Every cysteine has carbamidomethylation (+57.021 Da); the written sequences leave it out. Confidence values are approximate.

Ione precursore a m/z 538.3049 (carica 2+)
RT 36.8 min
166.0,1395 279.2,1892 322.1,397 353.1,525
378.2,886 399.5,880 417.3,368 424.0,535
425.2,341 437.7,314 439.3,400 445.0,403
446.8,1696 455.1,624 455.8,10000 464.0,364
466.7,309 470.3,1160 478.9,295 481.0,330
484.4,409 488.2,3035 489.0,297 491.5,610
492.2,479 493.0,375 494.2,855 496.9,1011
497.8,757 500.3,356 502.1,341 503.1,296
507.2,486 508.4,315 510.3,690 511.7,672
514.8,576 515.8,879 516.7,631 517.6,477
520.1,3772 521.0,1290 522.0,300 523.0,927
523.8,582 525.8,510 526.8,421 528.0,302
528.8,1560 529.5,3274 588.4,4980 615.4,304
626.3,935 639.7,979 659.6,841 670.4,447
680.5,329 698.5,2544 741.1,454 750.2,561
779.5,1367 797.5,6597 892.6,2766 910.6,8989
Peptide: ESSIAPIVIF
How sure: 99%
Also possible: none
Calculated monoisotopic mass: 1074.5961 Da
Error: -0.8 ppm
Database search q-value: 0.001
Protein: RuvB-like 1 (RUVBL1, Q9Y265)
Position in protein: 320-329
Species: Homo sapiens
Neutral mass: 1074.595 Da
Annotated peaks: y1 = 166.0; y2 = 279.2; y3 = 378.2; y4 = 491.5; y5 = 588.4; y6 = 659.6; b4 = 417.3; b5 = 488.2; b7 = 698.5; b8 = 797.5; b9 = 910.6; b5-H2O = 470.3; b7-H2O = 680.5; b8-H2O = 779.5; b9-H2O = 892.6; prec-H2O++ = 529.5

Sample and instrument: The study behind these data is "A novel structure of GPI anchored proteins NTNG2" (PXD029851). This one is from Homo sapiens. Recorded for this sample: strain: Expi293F; material: purified protein from PI-PLC-released cell supernatant; genotype: transient expression of HA-NTNG2; extract: HA affinity purification, in-gel chymotrypsin digest. The digest was prepared with chymotrypsin. The mass spectrometer was LTQ Orbitrap Velos. Fragment m/z values are accurate only to about 0.5.